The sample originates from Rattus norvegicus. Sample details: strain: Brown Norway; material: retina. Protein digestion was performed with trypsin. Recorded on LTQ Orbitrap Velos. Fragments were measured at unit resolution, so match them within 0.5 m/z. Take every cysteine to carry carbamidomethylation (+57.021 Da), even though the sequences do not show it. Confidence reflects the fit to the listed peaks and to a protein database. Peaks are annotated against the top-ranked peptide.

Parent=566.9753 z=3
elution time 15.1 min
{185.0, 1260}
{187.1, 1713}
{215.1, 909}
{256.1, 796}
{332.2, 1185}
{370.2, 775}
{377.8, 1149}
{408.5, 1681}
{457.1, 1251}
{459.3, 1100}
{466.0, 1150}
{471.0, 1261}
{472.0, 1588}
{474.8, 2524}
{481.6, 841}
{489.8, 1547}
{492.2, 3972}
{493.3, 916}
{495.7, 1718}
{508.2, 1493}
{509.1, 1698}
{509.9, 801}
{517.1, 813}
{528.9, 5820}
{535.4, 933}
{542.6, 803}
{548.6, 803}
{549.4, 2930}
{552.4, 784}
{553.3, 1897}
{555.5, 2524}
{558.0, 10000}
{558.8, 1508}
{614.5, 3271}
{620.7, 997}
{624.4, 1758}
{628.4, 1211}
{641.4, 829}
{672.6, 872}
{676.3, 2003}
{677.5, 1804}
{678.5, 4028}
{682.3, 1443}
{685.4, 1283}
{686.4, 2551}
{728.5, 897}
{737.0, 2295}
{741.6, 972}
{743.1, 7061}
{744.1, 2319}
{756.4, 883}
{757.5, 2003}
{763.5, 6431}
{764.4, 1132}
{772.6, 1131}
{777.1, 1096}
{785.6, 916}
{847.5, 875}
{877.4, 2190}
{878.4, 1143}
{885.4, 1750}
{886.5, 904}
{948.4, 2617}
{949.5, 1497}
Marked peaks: y(4) at 459.3, y(7) +GAV at 686.4, y(8) +A at 757.5, y(12)++ at 614.5, y(13)++ +K at 678.5, y(14)++ +E at 743.1, y(15)+++ +V at 528.9, b(2) +DV at 215.1, b(8)++ at 472.0, b(14)++ at 741.6, b(15)++ +A at 777.1, y(8)-H2O++ at 370.2, a(2) at 187.1
Candidates, best first:
1. DVEKNRAEAGAVLQAK | 0.99
PTMs: none | Molecular formula: C71H123N23O25 | Calculated monoisotopic mass: 1697.9060 Da | Bonds covered: 9 of 15 | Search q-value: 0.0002 | Neutral mass: 1697.904 Da | Order not fixed by the main ion series: N5-E8, G10-V12, L13-Q14